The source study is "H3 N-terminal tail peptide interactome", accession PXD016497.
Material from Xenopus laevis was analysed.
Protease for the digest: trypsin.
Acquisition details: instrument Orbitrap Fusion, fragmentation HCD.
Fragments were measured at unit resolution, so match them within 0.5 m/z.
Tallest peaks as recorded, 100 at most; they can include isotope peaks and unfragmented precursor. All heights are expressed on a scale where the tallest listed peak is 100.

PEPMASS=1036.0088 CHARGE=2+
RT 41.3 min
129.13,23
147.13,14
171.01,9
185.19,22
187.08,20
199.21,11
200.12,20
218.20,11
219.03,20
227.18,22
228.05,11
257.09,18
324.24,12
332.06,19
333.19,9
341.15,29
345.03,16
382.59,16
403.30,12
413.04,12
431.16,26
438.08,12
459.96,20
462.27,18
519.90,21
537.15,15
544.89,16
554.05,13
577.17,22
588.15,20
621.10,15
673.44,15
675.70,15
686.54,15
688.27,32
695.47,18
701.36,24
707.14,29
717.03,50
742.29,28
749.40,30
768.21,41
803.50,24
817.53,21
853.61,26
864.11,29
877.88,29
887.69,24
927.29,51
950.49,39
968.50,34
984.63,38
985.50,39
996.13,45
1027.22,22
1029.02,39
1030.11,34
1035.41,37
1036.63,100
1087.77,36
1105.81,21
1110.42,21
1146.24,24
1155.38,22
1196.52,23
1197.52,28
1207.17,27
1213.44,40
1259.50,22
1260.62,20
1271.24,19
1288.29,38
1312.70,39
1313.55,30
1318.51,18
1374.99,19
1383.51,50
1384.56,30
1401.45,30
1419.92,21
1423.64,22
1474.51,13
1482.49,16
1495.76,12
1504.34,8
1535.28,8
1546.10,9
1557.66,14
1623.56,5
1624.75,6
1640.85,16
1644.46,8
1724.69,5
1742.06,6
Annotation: 147.13 y1; 185.19 b2; 257.09 y2-H2O; 332.06 b3; 403.30 a4; 413.04 b4-H2O; 431.16 b4; 588.15 y5; 688.27 b6; 717.03 y6; 927.29 y8; 984.63 y9; 1027.22 prec-H2O++; 1213.44 y11; 1312.70 y12; 1313.55 y12 13C; 1383.51 y13; 1384.56 y13 13C; 1623.56 y15-NH3; 1640.85 y15
Interpretation: SPM[+15.9949]VEQAVQTGPLENQAQK, probability 98%
Matched intensity: 25%
Bonds covered: 11 of 18